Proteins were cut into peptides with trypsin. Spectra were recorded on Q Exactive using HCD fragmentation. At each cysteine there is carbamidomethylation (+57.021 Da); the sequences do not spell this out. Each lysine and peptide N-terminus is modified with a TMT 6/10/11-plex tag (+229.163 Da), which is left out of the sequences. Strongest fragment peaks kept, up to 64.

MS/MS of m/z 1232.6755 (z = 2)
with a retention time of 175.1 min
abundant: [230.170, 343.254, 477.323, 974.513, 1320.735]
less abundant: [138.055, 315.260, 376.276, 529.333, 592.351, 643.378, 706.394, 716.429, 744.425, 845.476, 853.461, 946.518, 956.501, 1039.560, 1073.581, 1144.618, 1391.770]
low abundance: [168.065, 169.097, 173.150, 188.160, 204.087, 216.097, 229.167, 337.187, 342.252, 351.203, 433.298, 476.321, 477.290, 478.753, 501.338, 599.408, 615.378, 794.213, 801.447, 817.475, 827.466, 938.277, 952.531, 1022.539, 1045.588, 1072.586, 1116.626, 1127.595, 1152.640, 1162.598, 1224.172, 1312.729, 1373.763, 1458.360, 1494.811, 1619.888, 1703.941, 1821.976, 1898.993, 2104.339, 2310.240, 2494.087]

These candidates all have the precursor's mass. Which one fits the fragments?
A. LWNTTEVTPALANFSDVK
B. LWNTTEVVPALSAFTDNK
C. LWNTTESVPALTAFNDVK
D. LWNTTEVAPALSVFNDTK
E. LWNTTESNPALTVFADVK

LWNTTEVAPALSVFNDTK, listed as D. Match counts for b and y ions: 11 for A, 13 for B, 9 for C, 20 for D and 9 for E.

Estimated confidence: very high, 99%
Marked peaks:
internal-AP 169.097
internal-NT 216.097
whole tag 230.170
a1 315.260
b1 343.254
y1 376.276
y2 477.323
a2 501.338
b2 529.333
y3 592.351
a3 615.378
b3 643.378
y4 706.394
a4 716.429
b4 744.425
y13-18(2+) 801.447
a5 817.475
b5-18 827.466
b5 845.476
y5 853.461
a6 946.518
y6 952.531
b6-18 956.501
b6 974.513
y7-17 1022.539
y7 1039.560
a7 1045.588
b7 1073.581
a8 1116.626
b8-17 1127.595
b8 1144.618
y8 1152.640
precursor-17(2+) 1224.172
y10 1320.735
y11-18 1373.763
y11 1391.770
b12-18 1494.811
y13 1619.888
y15 1821.976